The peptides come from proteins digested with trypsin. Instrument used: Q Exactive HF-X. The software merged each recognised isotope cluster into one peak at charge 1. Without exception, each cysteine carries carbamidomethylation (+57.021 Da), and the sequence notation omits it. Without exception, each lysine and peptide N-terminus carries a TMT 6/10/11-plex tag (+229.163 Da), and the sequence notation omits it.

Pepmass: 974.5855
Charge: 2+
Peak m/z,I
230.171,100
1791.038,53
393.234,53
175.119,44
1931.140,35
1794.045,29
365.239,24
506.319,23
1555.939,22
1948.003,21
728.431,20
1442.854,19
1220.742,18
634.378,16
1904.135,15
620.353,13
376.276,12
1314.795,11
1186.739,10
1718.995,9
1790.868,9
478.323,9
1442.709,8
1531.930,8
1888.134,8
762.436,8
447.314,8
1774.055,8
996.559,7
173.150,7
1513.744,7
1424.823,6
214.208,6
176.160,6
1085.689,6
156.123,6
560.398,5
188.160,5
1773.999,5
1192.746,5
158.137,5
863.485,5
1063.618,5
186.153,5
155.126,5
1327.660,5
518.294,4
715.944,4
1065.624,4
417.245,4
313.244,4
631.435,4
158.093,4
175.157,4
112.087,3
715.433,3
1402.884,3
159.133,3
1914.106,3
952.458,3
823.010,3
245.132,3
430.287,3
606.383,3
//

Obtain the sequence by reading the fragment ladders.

Precursor m/z 974.5855, charge 2+, neutral mass 1947.156 Da.

Reading the y ions from the C-terminus, with water plus a proton (19.018) as the start:
y1 175.119: +156.101 = R
y3 417.245: +242.126 = a gap that could be E + L/I
y4 518.294: +101.049 = T
y6 728.431: +210.137 = a gap that could be L/I + P
y7 1085.689: +357.258 = K(+229.16)
y8 1186.739: +101.050 = T
y9 1314.795: +128.056 = Q
y10 1442.854: +128.059 = Q
y11 1555.939: +113.085 = L/I
Intact peptide (MH+) less the final y ion: 392.22 = Y with the terminal +229.16

b ladder, starting at 1.007 for a proton, read from the N-terminus:
b1 393.234: +392.227 = Y with the terminal +229.16
b2 506.319: +113.085 = L/I
b3 634.378: +128.059 = Q
b4 762.436: +128.058 = Q
b5 863.485: +101.049 = T
b6 1220.742: +357.257 = K(+229.16)
b? 1531.930: +311.188 = an unresolved gap
b? 1774.055: +242.125 = a gap that could be E + L/I
Gap from the last b ion to MH+ - H2O: 156.10 = R

Result: YLQQTK[210.137]T[242.125]R, incomplete where a mass is shown. Any L could be I.

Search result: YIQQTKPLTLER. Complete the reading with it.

The gap of 210.137 is PL, calculated 210.137.
The gap of 242.125 is LE, calculated 242.127.
The whole peptide comes to 1947.156 Da, against 1947.156 measured.

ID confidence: very high, 99%
Fragment matches: y1 (175.119), y3 (417.245), y4 (518.294), y6 (728.431), y7 (1085.689), y8 (1186.739), y9 (1314.795), y10 (1442.854), y11 (1555.939), b1 (393.234), b2 (506.319), b3 (634.378), b4 (762.436), b5 (863.485), b6 (1220.742), b8++ (715.944), b9 (1531.930), b10++ (823.010), b11 (1774.055), y1-NH3 (158.093), a1 (365.239), a2 (478.323), a3 (606.383), a6 (1192.746), QQTK internal (715.433), imm(R-NH3) (112.087), cleaved tag (230.171)